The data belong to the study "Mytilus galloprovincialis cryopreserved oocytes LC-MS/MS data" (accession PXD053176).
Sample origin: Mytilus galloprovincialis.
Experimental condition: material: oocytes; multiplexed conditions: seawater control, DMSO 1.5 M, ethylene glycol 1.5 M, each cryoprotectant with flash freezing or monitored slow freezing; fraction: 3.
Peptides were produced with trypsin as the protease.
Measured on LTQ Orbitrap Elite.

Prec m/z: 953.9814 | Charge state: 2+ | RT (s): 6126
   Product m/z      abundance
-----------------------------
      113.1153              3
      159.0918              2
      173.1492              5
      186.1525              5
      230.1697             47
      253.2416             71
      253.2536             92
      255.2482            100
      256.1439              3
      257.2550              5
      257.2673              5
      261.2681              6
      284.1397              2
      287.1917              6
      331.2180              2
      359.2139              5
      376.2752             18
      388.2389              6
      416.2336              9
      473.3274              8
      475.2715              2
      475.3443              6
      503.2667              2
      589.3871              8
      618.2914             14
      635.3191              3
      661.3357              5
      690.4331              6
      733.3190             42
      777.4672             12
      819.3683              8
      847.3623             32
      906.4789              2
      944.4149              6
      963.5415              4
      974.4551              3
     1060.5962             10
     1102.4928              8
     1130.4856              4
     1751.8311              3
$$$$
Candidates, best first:
1) (+229.16)-GESDDNPWSTNVK(+229.16) [0.99]
Modifications: a TMT 6/10/11-plex tag on the N-terminus and a TMT 6/10/11-plex tag on K13
Molecular formula: C76[13C]8H129N19[15N]2O29
Monoisotopic mass: 1905.9474 Da
Precursor mass error: +0.4 ppm
Intensity explained: 44%
Backbone bonds with an ion: 12 of 12
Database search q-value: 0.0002
Protein's organism: Mytilus galloprovincialis
Measured neutral mass: 1905.948 Da
Residues the ladder does not order: none
Fragment annotation:
imm(W)	159.0918
cleaved tag	230.1697
b1	287.1917
y1	376.2752
a2	388.2389
b2	416.2336
a3	475.2715
y2	475.3443
b3	503.2667
y3	589.3871
b4	618.2914
y4	690.4331
b5	733.3190
y5	777.4672
a6	819.3683
b6	847.3623
b7	944.4149
y6	963.5415
y7	1060.5962
a8	1102.4928
b8	1130.4856